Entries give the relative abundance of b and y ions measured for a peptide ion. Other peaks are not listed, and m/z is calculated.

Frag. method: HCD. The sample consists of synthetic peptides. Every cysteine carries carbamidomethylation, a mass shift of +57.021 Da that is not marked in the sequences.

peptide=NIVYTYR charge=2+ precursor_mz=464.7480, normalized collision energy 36
175.119; 30.0 (y1)
228.134; 24.0 (b2)
327.203; 4.0 (b3)
338.182; 9.0 (y2)
439.230; 18.0 (y3)
602.293; 62.0 (y4)
701.362; 100.0 (y5)
814.446; 2.0 (y6)

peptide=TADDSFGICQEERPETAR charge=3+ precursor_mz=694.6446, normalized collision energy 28
173.092; 25.0 (b2)
175.119; 1.0 (y1)
288.119; 8.0 (b3)
347.204; 1.0 (y3)
365.204; 2.0 (y6^2)
403.146; 6.0 (b4)
429.725; 2.0 (y7^2)
490.178; 3.0 (b5)
494.246; 2.0 (y8^2)
558.276; 4.0 (y9^2)
573.299; 2.0 (y5)
637.246; 2.0 (b6)
638.291; 24.0 (y10^2)
694.833; 17.0 (y11^2)
723.344; 72.0 (y12^2)
729.400; 2.0 (y6)
796.878; 41.0 (y13^2)
840.394; 44.0 (y14^2)
897.907; 33.0 (y15^2)
955.421; 100.0 (y16^2)
990.939; 10.0 (y17^2)

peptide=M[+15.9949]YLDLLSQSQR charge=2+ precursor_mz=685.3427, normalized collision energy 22
175.119; 9.1 (y1)
303.178; 9.1 (y2)
311.106; 57.6 (b2)
390.210; 24.2 (y3)
424.190; 57.6 (b3)
518.268; 21.2 (y4)
539.217; 36.4 (b4)
605.300; 100.0 (y5)
652.301; 33.3 (b5)
718.384; 63.6 (y6)
765.385; 33.3 (b6)
831.468; 30.3 (y7)
852.417; 6.1 (b7)
946.495; 72.7 (y8)
980.476; 6.1 (b8)
1059.579; 45.5 (y9)
1222.643; 6.1 (y10)

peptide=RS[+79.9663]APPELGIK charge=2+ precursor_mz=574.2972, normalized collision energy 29
147.113; 87.0 (y1)
260.197; 29.0 (y2)
317.218; 42.0 (y3)
324.107; 39.0 (b2)
395.144; 10.0 (b3)
416.192; 8.0 (b7^2)
430.302; 73.0 (y4)
444.702; 18.0 (b8^2)
492.197; 6.0 (b4)
656.398; 8.0 (y6)
718.292; 67.0 (b6)
753.451; 46.0 (y7)
824.488; 36.0 (y8)
831.376; 25.0 (b7)
888.398; 100.0 (b8)
1001.482; 51.0 (b9)

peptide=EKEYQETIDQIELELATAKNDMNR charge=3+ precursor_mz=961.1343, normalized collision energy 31
175.119; 18.0 (y1)
258.145; 27.0 (b2)
289.162; 8.0 (y2)
387.187; 55.0 (b3)
389.187; 8.0 (y6^2)
420.202; 55.0 (y3)
424.706; 5.0 (y7^2)
475.230; 14.0 (y8^2)
510.748; 16.0 (y9^2)
511.245; 6.0 (b8^2)
535.229; 15.0 (y4)
550.251; 14.0 (b4)
567.290; 26.0 (y10^2)
568.759; 6.0 (b9^2)
631.812; 9.0 (y11^2)
632.788; 10.0 (b10^2)
649.272; 48.0 (y5)
678.309; 14.0 (b5)
688.354; 15.0 (y12^2)
689.330; 12.0 (b11^2)
752.875; 11.0 (y13^2)
753.852; 16.0 (b12^2)
777.367; 54.0 (y6)
807.352; 10.0 (b6)
809.417; 7.0 (y14^2)
810.394; 9.0 (b13^2)
848.404; 56.0 (y7)
873.446; 13.0 (y15^2)
874.915; 3.0 (b14^2)
908.400; 9.0 (b7)
930.960; 22.0 (y16^2)
931.457; 19.0 (b15^2)
949.452; 99.0 (y8)
987.502; 14.0 (y17^2)
1017.499; 2.0 (b17^2)
1020.489; 100.0 (y9)
1021.484; 47.0 (b8)
1038.026; 22.0 (y18^2)
1102.547; 21.0 (y19^2)
1133.573; 59.0 (y10)
1136.511; 11.0 (b9)
1166.576; 12.0 (y20^2)
1231.600; 4.0 (b21^2)
1248.108; 16.0 (y21^2)
1262.616; 47.0 (y11)
1264.569; 24.0 (b10)
1312.629; 11.0 (y22^2)
1375.700; 30.0 (y12)
1504.742; 34.0 (y13)
1506.696; 12.0 (b12)
1617.827; 9.0 (y14)
1619.780; 4.0 (b13)
1745.885; 3.0 (y15)
1748.823; 4.0 (b14)
1860.912; 4.0 (y16)
1861.907; 5.0 (b15)

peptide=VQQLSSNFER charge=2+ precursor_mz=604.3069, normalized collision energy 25
175.119; 6.0 (y1)
228.134; 63.0 (b2)
304.162; 3.0 (y2)
356.193; 34.0 (b3)
370.172; 1.0 (y6^2)
426.714; 2.0 (y7^2)
451.230; 4.0 (y3)
469.277; 11.0 (b4)
490.743; 12.0 (y8^2)
554.773; 11.0 (y9^2)
556.309; 4.0 (b5)
565.273; 9.0 (y4)
652.305; 28.0 (y5)
739.337; 59.0 (y6)
852.421; 43.0 (y7)
980.480; 100.0 (y8)
1108.538; 2.0 (y9)

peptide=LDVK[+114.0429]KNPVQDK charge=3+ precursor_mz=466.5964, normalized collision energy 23
147.113; 3.0 (y1)
229.118; 28.0 (b2)
293.663; 20.0 (y5^2)
390.198; 10.0 (y3)
406.735; 24.0 (b6^2)
455.261; 5.0 (b7^2)
504.795; 5.0 (b8^2)
535.801; 22.0 (y8^2)
585.336; 93.0 (y9^2)
586.320; 43.0 (y5)
626.338; 10.0 (b10^2)
642.849; 100.0 (y10^2)
698.420; 4.0 (b5)
700.362; 5.0 (y6)
812.462; 10.0 (b6)

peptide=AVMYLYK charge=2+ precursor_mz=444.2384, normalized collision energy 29
147.113; 9.0 (y1)
171.113; 32.0 (b2)
302.153; 3.0 (b3)
310.176; 42.0 (y2)
359.186; 2.0 (y5^2)
423.260; 21.0 (y3)
586.324; 30.0 (y4)
717.364; 100.0 (y5)
816.432; 8.0 (y6)

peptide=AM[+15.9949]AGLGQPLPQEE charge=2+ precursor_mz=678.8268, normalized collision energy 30
148.060; 22.0 (y1)
219.080; 8.0 (b2)
277.103; 5.0 (y2)
290.117; 5.0 (b3)
347.138; 8.0 (b4)
405.162; 4.0 (y3)
460.222; 11.0 (b5)
502.214; 100.0 (y4)
517.244; 4.0 (b6)
615.298; 3.0 (y5)
645.302; 22.0 (b7)
712.351; 18.0 (y6)
742.355; 5.0 (b8)
855.439; 19.0 (b9)
1080.551; 2.0 (b11)

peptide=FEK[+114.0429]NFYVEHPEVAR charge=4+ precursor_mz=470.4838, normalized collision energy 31
175.119; 6.0 (y1)
246.156; 2.0 (y2)
277.118; 7.0 (b2)
286.164; 15.0 (y5^2)
317.153; 2.0 (b4^2)
345.224; 8.0 (y3)
354.693; 40.0 (y6^2)
419.214; 17.0 (y7^2)
468.749; 55.0 (y8^2)
474.267; 7.0 (y4)
519.256; 5.0 (b3)
534.939; 2.0 (y12^3)
550.280; 42.0 (y9^2)
571.320; 100.0 (y5)
623.814; 7.0 (y10^2)
633.299; 9.0 (b4)
680.836; 3.0 (y11^2)
708.379; 17.0 (y6)
780.367; 10.0 (b5)
837.421; 12.0 (y7)
936.490; 3.0 (y8)

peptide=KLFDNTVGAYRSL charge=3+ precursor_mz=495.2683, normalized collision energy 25
132.102; 2.0 (y1)
269.653; 1.0 (y4^2)
305.171; 2.0 (y5^2)
333.682; 6.0 (y6^2)
360.190; 7.0 (b6^2)
375.235; 2.0 (y3)
383.216; 3.0 (y7^2)
409.724; 1.0 (b7^2)
438.235; 1.0 (b8^2)
504.282; 2.0 (b4)
538.298; 15.0 (y4)
609.336; 6.0 (y5)
618.325; 4.0 (b5)
666.357; 100.0 (y6)
719.372; 45.0 (b6)
765.425; 4.0 (y7)
818.441; 6.0 (b7)
875.462; 3.0 (b8)

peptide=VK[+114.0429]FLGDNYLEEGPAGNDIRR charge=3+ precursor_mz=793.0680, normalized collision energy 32
175.119; 5.0 (y1)
222.656; 2.0 (y3^2)
342.214; 7.0 (b2)
444.304; 6.0 (y3)
449.746; 2.0 (y8^2)
478.257; 8.0 (y9^2)
489.282; 6.0 (b3)
542.778; 5.0 (y10^2)
602.366; 2.0 (b4)
607.300; 1.0 (y11^2)
663.842; 3.0 (y12^2)
745.373; 4.0 (y13^2)
802.395; 25.0 (y14^2)
859.908; 6.0 (y15^2)
888.419; 40.0 (y16^2)
898.485; 1.0 (y8)
944.961; 43.0 (y17^2)
955.507; 4.0 (y9)
1018.495; 100.0 (y18^2)
1084.549; 2.0 (y10)
1139.564; 5.0 (y19^2)

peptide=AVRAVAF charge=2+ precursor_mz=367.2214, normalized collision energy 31
166.086; 33.0 (y1)
171.113; 7.0 (b2)
237.123; 4.0 (y2)
327.214; 2.0 (b3)
398.251; 7.0 (b4)
497.319; 9.0 (b5)
563.330; 100.0 (y5)
568.357; 10.0 (b6)

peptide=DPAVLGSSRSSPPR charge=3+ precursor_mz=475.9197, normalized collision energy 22
213.087; 9.0 (b2)
284.124; 27.0 (b3)
383.193; 18.0 (b4)
437.230; 4.0 (y8^2)
442.235; 2.0 (b9^2)
465.741; 60.0 (y9^2)
496.277; 9.0 (b5)
522.283; 100.0 (y10^2)
543.289; 1.0 (y5)
553.298; 1.0 (b6)
571.817; 45.0 (y11^2)
607.336; 37.0 (y12^2)
626.320; 1.0 (b13^2)
640.330; 1.0 (b7)
655.862; 1.0 (y13^2)